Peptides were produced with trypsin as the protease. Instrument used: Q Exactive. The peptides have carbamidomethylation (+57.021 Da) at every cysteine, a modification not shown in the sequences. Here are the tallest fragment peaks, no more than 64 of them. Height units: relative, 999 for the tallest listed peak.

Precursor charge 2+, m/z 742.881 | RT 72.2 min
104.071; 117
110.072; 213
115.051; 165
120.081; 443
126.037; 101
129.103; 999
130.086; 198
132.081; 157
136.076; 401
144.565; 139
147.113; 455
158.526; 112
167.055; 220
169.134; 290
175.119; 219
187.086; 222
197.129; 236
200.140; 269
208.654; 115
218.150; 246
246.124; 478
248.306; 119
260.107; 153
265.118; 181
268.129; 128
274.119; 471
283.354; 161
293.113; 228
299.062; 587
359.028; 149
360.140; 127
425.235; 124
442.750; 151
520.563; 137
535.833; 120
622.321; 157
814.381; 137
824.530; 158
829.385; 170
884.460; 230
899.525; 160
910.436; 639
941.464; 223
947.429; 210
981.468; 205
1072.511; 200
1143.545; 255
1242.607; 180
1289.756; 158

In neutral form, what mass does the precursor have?
The value is 1483.747 Da, the product of (m/z − 1.00728) and 2.

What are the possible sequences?
  KNVAMGYVDAAFAK 99%

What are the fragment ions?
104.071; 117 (unassigned)
110.072; 213 (unassigned)
115.051; 165 (unassigned)
120.081; 443 (Imm-F)
126.037; 101 (unassigned)
129.103; 999 (y1-H2O)
130.086; 198 (y1-NH3)
132.081; 157 (unassigned)
136.076; 401 (Imm-Y)
144.565; 139 (unassigned)
147.113; 455 (y1)
158.526; 112 (unassigned)
167.055; 220 (unassigned)
169.134; 290 (unassigned)
175.119; 219 (unassigned)
187.086; 222 (unassigned)
197.129; 236 (unassigned)
200.140; 269 (y2-H2O)
208.654; 115 (unassigned)
218.150; 246 (y2)
246.124; 478 (unassigned)
248.306; 119 (unassigned)
260.107; 153 (int(AMG))
265.118; 181 (unassigned)
268.129; 128 (unassigned)
274.119; 471 (unassigned)
283.354; 161 (unassigned)
293.113; 228 (unassigned)
299.062; 587 (unassigned)
359.028; 149 (unassigned)
360.140; 127 (unassigned)
425.235; 124 (unassigned)
442.750; 151 (unassigned)
520.563; 137 (unassigned)
535.833; 120 (unassigned)
622.321; 157 (y6)
814.381; 137 (unassigned)
824.530; 158 (unassigned)
829.385; 170 (unassigned)
884.460; 230 (y8)
899.525; 160 (unassigned)
910.436; 639 (unassigned)
941.464; 223 (y9)
947.429; 210 (unassigned)
981.468; 205 (unassigned)
1072.511; 200 (y10)
1143.545; 255 (y11)
1242.607; 180 (y12)
1289.756; 158 (unassigned)

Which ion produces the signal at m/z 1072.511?
For m/z 1072.511, the assignment is y10: the last 10 residues (MGYVDAAFAK), charge 1+.

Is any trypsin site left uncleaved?
The sequence shows 1: after K1.

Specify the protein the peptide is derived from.
Aminomethyltransferase (amt, A0A8P4G6J8), residues 435 to 448.

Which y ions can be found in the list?
y1, y2, y6, y8, y9, y10, y11 and y12.